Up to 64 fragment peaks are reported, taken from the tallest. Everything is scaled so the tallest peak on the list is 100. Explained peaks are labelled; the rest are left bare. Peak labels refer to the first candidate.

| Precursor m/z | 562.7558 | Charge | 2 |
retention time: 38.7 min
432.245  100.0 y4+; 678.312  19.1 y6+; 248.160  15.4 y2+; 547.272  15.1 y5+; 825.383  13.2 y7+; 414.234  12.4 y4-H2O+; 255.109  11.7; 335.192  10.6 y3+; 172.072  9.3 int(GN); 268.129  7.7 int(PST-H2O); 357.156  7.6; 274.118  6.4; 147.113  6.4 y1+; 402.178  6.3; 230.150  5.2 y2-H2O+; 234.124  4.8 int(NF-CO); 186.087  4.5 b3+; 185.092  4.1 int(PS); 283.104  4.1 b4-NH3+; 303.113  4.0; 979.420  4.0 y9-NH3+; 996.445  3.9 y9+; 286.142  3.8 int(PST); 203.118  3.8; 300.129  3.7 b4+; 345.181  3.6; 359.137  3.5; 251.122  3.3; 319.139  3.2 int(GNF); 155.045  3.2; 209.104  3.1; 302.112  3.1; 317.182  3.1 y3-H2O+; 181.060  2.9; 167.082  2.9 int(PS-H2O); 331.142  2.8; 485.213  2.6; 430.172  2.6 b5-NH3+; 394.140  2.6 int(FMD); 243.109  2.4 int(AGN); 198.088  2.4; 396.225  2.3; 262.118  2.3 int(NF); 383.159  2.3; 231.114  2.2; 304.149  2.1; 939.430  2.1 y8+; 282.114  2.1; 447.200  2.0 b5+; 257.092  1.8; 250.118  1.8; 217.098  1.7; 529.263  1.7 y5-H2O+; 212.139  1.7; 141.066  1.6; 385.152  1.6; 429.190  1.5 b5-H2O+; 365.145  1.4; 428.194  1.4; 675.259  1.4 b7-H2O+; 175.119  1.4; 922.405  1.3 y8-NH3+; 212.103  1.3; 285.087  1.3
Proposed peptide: GAGNFMDPSTK
Confidence: secure, 99%
Modified residues: none
Elemental formula: C47H73N13O17S
Precursor error: +0.2 ppm
Matched intensity: 74%
Bond coverage: 9 of 10
From protein: Tartrate-resistant acid phosphatase type 5 (ACP5, F6WFF6)
Species: Equus caballus
Measured neutral mass: 1123.497 Da

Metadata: Material from Equus caballus was analysed. Proteolysis was carried out with trypsin. Method used for fragmentation: HCD.